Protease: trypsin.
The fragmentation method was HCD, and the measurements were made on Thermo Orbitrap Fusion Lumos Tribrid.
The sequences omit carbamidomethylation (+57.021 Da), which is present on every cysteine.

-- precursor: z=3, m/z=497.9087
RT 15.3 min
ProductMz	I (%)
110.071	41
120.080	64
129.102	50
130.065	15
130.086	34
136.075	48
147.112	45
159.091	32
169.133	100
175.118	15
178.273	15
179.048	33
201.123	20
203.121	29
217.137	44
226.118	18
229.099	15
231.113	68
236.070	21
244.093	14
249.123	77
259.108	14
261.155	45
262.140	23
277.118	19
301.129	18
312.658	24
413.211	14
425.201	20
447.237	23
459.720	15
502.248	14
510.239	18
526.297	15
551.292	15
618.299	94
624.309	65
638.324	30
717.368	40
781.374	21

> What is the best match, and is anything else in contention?
- LMVETHNEIYDK, 0.99

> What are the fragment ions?
y1	147.112
y2	262.140
y3	425.201
y6	781.374
y7^2	459.720
y8^2	510.239
y10^2	624.309
y1-H2O	129.102
y1-NH3	130.086
a2	217.137
imm. H	110.071
imm. Y	136.075

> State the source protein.
Transforming growth factor beta-1 proprotein (TGFB1, P01137), residues 112 to 123.

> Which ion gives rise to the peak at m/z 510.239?
m/z 510.239 is assigned as y8^2, that is, the last 8 residues (THNEIYDK), charge 2+.